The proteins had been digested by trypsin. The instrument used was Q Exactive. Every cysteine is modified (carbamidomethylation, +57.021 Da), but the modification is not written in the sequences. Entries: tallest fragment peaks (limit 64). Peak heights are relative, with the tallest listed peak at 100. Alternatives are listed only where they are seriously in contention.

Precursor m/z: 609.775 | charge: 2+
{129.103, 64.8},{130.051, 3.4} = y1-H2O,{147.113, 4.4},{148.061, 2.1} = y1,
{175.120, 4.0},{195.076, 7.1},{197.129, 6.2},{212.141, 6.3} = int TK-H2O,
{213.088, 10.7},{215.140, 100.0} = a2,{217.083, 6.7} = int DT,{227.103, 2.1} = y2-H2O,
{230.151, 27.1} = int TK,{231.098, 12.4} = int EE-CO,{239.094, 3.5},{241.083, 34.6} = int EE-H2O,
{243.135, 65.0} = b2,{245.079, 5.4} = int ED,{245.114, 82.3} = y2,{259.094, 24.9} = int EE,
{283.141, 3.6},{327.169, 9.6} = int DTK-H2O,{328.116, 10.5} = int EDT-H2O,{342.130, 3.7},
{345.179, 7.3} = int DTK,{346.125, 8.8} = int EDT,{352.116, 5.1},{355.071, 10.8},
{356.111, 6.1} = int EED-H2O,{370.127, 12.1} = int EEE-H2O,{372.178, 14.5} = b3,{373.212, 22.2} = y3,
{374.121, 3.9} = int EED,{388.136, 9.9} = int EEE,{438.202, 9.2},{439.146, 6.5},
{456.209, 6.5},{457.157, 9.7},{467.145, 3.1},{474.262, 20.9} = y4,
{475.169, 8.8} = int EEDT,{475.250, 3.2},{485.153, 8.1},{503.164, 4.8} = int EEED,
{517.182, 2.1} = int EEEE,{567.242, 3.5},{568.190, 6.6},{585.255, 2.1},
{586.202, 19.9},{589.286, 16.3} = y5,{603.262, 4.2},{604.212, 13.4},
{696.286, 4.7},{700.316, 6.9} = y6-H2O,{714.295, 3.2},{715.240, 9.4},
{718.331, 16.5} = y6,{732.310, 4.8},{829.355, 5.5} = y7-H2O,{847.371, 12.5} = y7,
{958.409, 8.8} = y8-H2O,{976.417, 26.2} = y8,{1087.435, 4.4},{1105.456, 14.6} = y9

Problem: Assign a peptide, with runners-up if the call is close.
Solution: IEEEEDTKPE 99%

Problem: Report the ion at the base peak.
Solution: The peak at m/z 215.140 is the ion a2, which here means the first 2 residues (IE), charge 1+, minus CO.

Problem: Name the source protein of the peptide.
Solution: Proliferating cell nuclear antigen 2 (PCNA2, Q9ZW35), residues 255 to 264.

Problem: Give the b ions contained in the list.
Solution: b2 and b3.

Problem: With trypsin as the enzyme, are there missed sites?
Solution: No site was missed.